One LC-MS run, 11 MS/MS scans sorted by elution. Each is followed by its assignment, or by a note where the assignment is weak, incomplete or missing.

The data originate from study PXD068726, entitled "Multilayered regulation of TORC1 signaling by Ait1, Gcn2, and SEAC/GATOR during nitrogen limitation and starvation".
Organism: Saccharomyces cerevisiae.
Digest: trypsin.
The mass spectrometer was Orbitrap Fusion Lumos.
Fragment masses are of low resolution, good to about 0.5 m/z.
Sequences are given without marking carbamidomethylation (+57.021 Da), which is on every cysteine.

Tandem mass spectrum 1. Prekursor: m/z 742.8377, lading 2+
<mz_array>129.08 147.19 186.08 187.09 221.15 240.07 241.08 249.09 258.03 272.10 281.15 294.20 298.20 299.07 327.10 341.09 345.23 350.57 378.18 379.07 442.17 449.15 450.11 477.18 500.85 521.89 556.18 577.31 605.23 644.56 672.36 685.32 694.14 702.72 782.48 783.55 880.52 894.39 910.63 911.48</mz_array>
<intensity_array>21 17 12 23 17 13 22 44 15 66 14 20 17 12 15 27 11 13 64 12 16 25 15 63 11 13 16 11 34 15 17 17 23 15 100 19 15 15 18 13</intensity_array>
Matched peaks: a_2 = 221.15; b_2 = 249.09; y_2 = 272.10; y_3-H3PO4 = 341.09; b_3 = 378.18; b_3 isotope = 379.07; a_4 = 449.15; b_4 = 477.18; a_5 = 577.31; b_5 = 605.23; y_6-H3PO4 or b_6-NH3 = 685.32; y_7-H3PO4 = 782.48; y_7-H3PO4 isotope = 783.55; y_7 = 880.52
Possible peptides:
- (pyro)-QHEVQPESKS(ph)PR	fairly high, 95%

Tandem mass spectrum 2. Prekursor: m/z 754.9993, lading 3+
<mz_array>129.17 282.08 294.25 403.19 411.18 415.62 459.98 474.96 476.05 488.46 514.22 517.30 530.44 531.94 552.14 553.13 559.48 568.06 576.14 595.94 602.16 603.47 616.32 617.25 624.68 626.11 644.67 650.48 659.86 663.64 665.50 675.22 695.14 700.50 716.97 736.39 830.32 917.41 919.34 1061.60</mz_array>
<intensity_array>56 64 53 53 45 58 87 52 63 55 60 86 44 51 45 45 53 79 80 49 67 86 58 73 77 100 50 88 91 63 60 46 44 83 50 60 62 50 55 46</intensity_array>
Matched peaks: y_1-H2O = 129.17; b_2 = 294.25; b_7++ = 403.19; b_9++ = 517.30; y_10++ = 552.14; b_10++ = 553.13; b_12++ = 624.68; b_14++ = 716.97; y_8-H3PO4 = 830.32; y_9-H3PO4 = 917.41; b_8 = 919.34
Possible peptides:
- HRPGDIENNAGSSPDS(ph)ATTEK	very low, 35%
- HRPGDIENNAGSSPDSAT(ph)TEK	very low, 35%
- HRPGDIENNAGSSPDSATT(ph)EK	very low, 20%
- HRPGDIENNAGSS(ph)PDSATTEK	very low, 5%
Same sequence; the site is what is uncertain.

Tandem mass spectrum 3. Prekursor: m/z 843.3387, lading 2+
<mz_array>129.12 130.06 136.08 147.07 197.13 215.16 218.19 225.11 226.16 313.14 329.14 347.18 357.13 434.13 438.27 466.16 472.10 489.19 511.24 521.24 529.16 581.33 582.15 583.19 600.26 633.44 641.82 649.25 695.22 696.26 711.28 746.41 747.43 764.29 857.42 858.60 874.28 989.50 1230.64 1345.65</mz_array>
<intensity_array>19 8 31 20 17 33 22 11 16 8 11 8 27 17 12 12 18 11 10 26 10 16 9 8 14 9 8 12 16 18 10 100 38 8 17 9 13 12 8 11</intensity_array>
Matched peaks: y_1-H2O = 129.12; y_1 = 147.07; a_2 = 215.16; y_2 = 218.19; b_2-H2O = 225.11; y_3-H2O = 329.14; y_3 = 347.18; y_4 = 434.13; y_5 = 521.24; y_11++ = 581.33; y_6 = 649.25; y_7 = 746.41; y_7 isotope = 747.43; y_8-NH3 = 857.42; y_8-NH3 isotope = 858.60; y_8 = 874.28; y_9 = 989.50; y_12-H3PO4 = 1230.64; y_13-H3PO4 = 1345.65
Possible peptides:
- ELDS(ph)GDDQPQSSEAK	high, 99%

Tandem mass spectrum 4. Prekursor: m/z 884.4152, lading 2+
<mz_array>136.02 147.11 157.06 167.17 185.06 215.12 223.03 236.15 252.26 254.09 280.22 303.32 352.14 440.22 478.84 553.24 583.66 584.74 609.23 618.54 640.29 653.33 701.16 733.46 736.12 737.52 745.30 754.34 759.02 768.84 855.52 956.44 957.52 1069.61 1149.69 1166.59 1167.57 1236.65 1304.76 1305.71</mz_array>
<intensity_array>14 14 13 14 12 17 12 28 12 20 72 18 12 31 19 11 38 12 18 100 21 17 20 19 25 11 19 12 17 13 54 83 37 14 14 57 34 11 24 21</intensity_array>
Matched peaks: y_1-H2O = 157.06; a_2 = 223.03; y_2 = 303.32; y_3 = 440.22; y_8++ = 478.84; y_4 = 553.24; y_10++ = 583.66; y_11-H3PO4++ = 618.54; y_5 = 640.29; b_13++ = 733.46; y_6 = 754.34; y_7 = 855.52; y_8 = 956.44; y_8 isotope = 957.52; y_9 = 1069.61; y_10 = 1166.59; y_10 isotope = 1167.57
Possible peptides:
- YSPSS(ph)PLTTNSIHQR	medium, 65%
- YS(ph)PSSPLTTNSIHQR	very low, 25%
- YSPS(ph)SPLTTNSIHQR	very low, 5%
Same sequence; the site is what is uncertain.

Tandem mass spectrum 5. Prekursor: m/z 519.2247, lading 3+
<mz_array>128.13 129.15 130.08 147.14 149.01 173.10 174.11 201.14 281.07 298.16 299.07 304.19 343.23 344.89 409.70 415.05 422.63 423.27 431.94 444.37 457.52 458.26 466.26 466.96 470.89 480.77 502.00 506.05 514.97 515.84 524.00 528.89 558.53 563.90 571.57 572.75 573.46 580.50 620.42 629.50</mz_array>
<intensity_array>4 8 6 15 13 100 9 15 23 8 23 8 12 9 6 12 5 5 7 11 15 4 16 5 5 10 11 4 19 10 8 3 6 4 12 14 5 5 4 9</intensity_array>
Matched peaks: y_1-H2O = 129.15; y_1 = 147.14; a_2 = 173.10; b_2 = 201.14; b_6-H3PO4++ = 298.16; y_3 = 343.23; y_10+++ = 415.05; y_7-H2O++ = 423.27; y_8-H3PO4++ = 431.94; y_8++ = 480.77; b_9++ = 524.00; b_10-H3PO4++ = 558.53; y_10-H3PO4++ = 572.75; y_11-H3PO4++ = 629.50
Possible peptides:
- SLLDS(ph)PHDTS(ph)PVK	medium, 80%
- SLLDS(ph)PHDT(ph)SPVK	very low, 15%
- SLLDSPHDT(ph)S(ph)PVK	very low, 5%
Same sequence; the site is what is uncertain.

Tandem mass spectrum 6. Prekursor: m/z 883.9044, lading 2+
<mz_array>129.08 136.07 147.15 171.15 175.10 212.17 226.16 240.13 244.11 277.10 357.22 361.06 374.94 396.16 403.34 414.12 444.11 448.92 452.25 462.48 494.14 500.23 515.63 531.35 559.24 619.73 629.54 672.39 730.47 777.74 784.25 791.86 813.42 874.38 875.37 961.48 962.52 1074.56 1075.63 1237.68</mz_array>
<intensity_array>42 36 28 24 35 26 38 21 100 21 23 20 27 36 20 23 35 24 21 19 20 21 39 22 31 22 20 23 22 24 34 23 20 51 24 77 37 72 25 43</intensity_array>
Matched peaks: y_1-H2O = 129.08; immonium Y = 136.07; y_1 or a_2 = 147.15; b_2 = 175.10; y_2-H2O = 226.16; y_2 or b_3-H3PO4 = 244.11; y_3 = 357.22; y_4 = 444.11; y_7 = 730.47; y_9 = 874.38; y_9 isotope = 875.37; y_10 = 961.48; y_10 isotope = 962.52; y_11 = 1074.56; y_11 isotope = 1075.63; y_12 = 1237.68
Possible peptides:
- SSS(ph)STYLSGSSQASLPK	low, 55%
- SSSS(ph)TYLSGSSQASLPK	very low, 25%
- SS(ph)SSTYLSGSSQASLPK	very low, 5%
Same sequence; the site is what is uncertain.

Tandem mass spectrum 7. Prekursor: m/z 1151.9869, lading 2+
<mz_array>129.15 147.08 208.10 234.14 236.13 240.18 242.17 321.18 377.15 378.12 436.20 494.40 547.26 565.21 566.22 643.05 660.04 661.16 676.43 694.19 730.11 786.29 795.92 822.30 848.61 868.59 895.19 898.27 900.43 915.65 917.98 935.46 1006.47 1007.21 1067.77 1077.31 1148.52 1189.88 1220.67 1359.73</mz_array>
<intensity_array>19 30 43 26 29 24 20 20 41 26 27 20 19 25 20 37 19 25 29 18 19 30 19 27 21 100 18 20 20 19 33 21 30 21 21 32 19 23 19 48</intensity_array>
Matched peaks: y_1-H2O = 129.15; y_1 = 147.08; y_2 = 234.14; y_3 = 321.18; y_4 = 436.20; y_5-H2O = 547.26; y_5 = 565.21; y_6 = 694.19; y_7 = 822.30; y_17-H3PO4++ = 868.59; y_8 = 935.46; y_9 = 1006.47; y_10 = 1077.31; y_11 = 1148.52; y_13 = 1359.73
Possible peptides:
- NTSS(ph)PPIS(ph)PNAAAIQEEDSSK	low, 55%
- NT(ph)SSPPIS(ph)PNAAAIQEEDSSK	very low, 15%
- NTS(ph)SPPIS(ph)PNAAAIQEEDSSK	very low, 15%
- NTS(ph)S(ph)PPISPNAAAIQEEDSSK	very low, 5%
Same sequence; the site is what is uncertain.

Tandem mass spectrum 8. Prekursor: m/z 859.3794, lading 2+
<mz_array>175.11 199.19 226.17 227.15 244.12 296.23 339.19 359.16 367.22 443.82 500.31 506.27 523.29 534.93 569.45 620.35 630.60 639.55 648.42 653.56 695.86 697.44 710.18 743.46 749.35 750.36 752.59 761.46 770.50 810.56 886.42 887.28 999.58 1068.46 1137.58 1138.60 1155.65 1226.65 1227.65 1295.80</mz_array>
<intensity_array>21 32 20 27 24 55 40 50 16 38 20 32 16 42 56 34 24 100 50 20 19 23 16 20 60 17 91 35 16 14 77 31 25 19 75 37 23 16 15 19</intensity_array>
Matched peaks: y_1 = 175.11; a_2 = 199.19; b_2 = 227.15; y_2-H2O = 244.12; b_3-H3PO4 = 296.23; y_3 = 359.16; b_4-H3PO4 = 367.22; y_7++ = 443.82; y_8++ = 500.31; y_4 = 506.27; y_9-H3PO4++ = 534.93; y_5 = 620.35; y_12-H3PO4++ = 697.44; y_6 = 749.35; y_6 isotope = 750.36; parent-H3PO4++ = 810.56; y_7 = 886.42; y_7 isotope = 887.28; y_8 = 999.58; y_9-H3PO4 = 1068.46; y_10-H3PO4 = 1155.65; y_11-H3PO4 = 1226.65; y_11-H3PO4 isotope = 1227.65
Possible peptides:
- ILS(ph)ASS(ph)IHENFPSR	medium, 80%
- ILS(ph)AS(ph)SIHENFPSR	very low, 15%
Same sequence; the site is what is uncertain.

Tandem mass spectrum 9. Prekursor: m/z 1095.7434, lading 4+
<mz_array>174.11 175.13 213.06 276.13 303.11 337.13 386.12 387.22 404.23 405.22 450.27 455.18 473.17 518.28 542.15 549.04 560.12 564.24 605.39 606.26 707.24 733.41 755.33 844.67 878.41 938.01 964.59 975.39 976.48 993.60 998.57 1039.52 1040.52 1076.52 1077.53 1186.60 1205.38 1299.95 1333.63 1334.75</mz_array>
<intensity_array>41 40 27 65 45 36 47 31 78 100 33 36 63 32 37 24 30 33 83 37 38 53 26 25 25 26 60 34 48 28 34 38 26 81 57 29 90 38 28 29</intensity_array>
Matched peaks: b_1 = 174.11; y_1 = 175.13; y_2 = 276.13; b_2 = 303.11; b_3-H2O = 386.12; b_3 = 404.23; y_3 = 405.22; b_4-H2O = 473.17; y_4 = 518.28; y_5 = 605.39; y_5 isotope = 606.26; b_6-H2O = 707.24; y_6 = 733.41; y_8 = 975.39; b_9 = 1039.52; b_9 isotope = 1040.52; y_9 = 1076.52; y_9 isotope = 1077.53; y_11 = 1333.63; y_11 isotope = 1334.75
Possible peptides:
- (ac)-METSSFENAPPAAINDAQDNNINTETNDQETNQQSIETR	fairly high, 90%

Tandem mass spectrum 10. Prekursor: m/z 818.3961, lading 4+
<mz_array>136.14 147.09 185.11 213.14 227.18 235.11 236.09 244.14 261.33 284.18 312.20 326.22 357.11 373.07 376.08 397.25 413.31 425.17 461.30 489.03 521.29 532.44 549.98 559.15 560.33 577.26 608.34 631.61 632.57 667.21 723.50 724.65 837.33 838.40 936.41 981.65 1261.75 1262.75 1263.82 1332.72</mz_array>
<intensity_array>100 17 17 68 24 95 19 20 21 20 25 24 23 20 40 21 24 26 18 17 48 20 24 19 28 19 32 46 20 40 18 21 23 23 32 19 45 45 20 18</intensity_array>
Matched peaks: immonium Y = 136.14; y_1 = 147.09; a_2 = 235.11; y_2-NH3 = 244.14; y_2 or y_4++ = 261.33; y_6++ = 376.08; y_4 = 521.29; y_11++ = 631.61; y_12++ = 667.21; y_13++ = 723.50; y_7 = 837.33; y_8 = 936.41; y_11 = 1261.75; b_23-H3PO4++ = 1262.75; y_12 = 1332.72
Possible peptides:
- YVPDVTYTLCGT(ph)PDYIAPEVVSTKPYNK	low, 60%
- YVPDVTYT(ph)LCGTPDYIAPEVVSTKPYNK	very low, 15%
- YVPDVT(ph)YTLCGTPDYIAPEVVSTKPYNK	very low, 10%
Same sequence; the site is what is uncertain.

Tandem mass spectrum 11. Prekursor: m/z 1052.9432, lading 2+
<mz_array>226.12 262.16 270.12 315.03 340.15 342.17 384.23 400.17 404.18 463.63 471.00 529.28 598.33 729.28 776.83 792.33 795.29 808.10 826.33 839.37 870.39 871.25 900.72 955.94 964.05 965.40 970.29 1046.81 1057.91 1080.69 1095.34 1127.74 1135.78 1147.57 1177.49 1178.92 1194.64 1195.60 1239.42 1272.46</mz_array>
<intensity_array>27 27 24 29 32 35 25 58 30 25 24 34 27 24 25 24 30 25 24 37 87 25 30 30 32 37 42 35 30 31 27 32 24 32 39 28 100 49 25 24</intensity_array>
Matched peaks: y_3 = 400.17; y_4 = 529.28; y_14-H3PO4++ = 826.33; y_7 = 870.39; y_7 isotope = 871.25; y_10 = 1194.64; y_10 isotope = 1195.60
Possible peptides:
- TS(ph)SQLS(ph)FPNIPEDEPQR	very low, 30%
- TSS(ph)QLS(ph)FPNIPEDEPQR	very low, 25%
- T(ph)SSQLS(ph)FPNIPEDEPQR	very low, 20%
- T(ph)SS(ph)QLSFPNIPEDEPQR	very low, 5%
Same sequence; the site is what is uncertain.